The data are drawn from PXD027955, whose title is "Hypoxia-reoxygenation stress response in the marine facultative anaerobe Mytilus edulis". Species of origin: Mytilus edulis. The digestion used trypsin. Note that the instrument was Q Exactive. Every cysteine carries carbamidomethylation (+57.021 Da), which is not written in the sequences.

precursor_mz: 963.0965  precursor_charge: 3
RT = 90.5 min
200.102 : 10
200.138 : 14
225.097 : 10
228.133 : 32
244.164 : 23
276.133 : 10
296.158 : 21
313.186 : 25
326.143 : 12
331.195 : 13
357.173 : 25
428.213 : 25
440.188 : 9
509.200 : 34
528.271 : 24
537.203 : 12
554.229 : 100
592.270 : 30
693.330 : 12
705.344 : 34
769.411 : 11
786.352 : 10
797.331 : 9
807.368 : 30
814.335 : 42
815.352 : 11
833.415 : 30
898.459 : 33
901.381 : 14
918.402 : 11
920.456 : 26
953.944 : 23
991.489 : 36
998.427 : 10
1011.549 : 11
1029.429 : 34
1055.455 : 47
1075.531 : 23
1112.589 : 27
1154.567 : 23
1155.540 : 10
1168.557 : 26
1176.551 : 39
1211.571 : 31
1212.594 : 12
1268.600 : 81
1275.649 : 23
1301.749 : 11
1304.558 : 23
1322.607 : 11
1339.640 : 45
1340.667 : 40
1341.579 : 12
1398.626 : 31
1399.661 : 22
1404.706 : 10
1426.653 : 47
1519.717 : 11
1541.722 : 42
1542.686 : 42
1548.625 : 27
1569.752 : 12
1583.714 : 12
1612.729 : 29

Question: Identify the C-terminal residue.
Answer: Lysine (K)

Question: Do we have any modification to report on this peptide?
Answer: Yes. Present: oxidation on M20.

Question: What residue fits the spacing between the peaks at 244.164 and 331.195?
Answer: The gap equals 87.031 and corresponds to serine (S), which has a residue mass of 87.032.

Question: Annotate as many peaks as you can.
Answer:
244.164: y2 +PK
331.195: y3 +S
592.270: y5 +M(+15.99)N
705.344: y6 +I
833.415: y7 +Q
1075.531: y9 +LE
1339.640: y11 +YT
1583.714: y13 +DE
225.097: b2 +HS
326.143: b3 +T
440.188: b4 +N
554.229: b5 +N
814.335: b7 +PY
901.381: b8 +S
1029.429: b9 +Q
1304.558: b11 +FQ
1548.625: b13 +DE
313.186: y3-18
428.213: y4-17
528.271: y5-64
769.411: y7-64
898.459: y8-64
1112.589: y10-64
1275.649: y11-64
1322.607: y11-17
1519.717: y13-64
537.203: b5-17
786.352: a7

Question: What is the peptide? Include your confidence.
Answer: HSTNNPYSQFQDEYTLEQIM(+15.99)NSPK - 99%

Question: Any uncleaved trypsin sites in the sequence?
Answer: No site was missed.

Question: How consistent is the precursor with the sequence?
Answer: That is an error of -3.1 ppm, since the calculated m/z is 963.0995.

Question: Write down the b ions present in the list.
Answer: b2, b3, b4, b5, b7, b8, b9, b11 and b13.